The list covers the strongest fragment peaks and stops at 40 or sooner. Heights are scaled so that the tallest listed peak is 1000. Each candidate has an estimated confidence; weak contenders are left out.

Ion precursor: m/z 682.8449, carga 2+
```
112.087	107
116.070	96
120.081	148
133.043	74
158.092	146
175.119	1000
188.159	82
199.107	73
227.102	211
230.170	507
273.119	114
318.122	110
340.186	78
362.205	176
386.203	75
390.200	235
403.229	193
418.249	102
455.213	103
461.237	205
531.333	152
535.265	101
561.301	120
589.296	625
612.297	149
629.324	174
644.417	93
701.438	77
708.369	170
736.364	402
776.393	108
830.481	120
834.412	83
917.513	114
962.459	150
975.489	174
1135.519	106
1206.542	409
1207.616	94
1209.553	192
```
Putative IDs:
1) [TMT6plex]-C[Carbamidomethyl]AQFPELDR (confidence 99%)
Modified residues: a TMT 6/10/11-plex tag on the N-terminus and carbamidomethylation on C1; Molecular formula: C56[13C]4H94N15[15N]O18S; Precursor mass error: -0.4 ppm; Bonds covered: 6 of 8; Measured neutral mass: 1363.675 Da; Residues whose order the peaks leave open: P5-E6, L7-D8
What each peak is:
112.087,Imm-R-NH3
120.081,Imm-F
133.043,Imm-C(cam)
158.092,y1-NH3
175.119,y1
199.107,internal PE-CO
227.102,internal PE
230.170,tag ion
273.119,y2-NH3
340.186,internal PEL
362.205,a1
386.203,y3-NH3
390.200,b1
403.229,y3
455.213,internal PELD
461.237,b2
561.301,a3
589.296,b3
612.297,y5-NH3
629.324,y5
708.369,a4
736.364,b4
776.393,y6
962.459,b6
975.489,y8

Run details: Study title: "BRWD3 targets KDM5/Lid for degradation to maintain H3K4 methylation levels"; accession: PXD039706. In terms of species, the sample is from Drosophila melanogaster. The study asks how the Cul4-DDB1 substrate receptor BRWD3 controls H3K4 methylation in Drosophila. Anti-HA immunoprecipitates from embryos expressing BRWD3-HA and from Oregon-R control embryos (three biological replicates each) were TMT-labelled, pooled and analysed together to find BRWD3 interactors. The proteins underwent trypsin digestion. The instrument was Orbitrap Fusion, and the fragmentation method was HCD.